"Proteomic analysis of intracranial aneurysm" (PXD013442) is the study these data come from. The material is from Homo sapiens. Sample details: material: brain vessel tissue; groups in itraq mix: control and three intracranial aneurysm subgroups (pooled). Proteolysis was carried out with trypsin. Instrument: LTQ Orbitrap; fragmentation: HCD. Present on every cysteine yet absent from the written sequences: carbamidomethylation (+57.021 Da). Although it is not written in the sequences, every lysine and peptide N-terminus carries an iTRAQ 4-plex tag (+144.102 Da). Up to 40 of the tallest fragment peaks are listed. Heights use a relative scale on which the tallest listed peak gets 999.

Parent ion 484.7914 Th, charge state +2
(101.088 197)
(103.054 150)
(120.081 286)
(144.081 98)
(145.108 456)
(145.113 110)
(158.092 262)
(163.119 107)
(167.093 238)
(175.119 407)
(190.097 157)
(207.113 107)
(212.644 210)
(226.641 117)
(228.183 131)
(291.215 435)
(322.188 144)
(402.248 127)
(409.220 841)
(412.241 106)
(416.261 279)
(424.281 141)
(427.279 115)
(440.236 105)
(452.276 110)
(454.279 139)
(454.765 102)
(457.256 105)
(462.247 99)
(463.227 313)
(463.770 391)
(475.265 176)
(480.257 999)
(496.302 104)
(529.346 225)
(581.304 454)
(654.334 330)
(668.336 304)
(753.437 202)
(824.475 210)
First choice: ASHLGLAR, probability 99%
Modified residues: only the fixed ones; Formula: C39[13C]3H73N14[15N]O11; Theoretical neutral mass: 967.5685 Da; Precursor mass error: -0.3 ppm; Explained intensity: 21%; Bonds covered: 4 of 7; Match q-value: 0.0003; Precursor neutral mass: 967.568 Da; Stretches of unproven order: S2-H3, G5-A7
What each peak is: 175.119 [y1+], 416.261 [y4+], 529.346 [y5+], 753.437 [y7+], 440.236 [b3+], 158.092 [y1-NH3+], 412.241 [a3+], 145.108 [tag ion]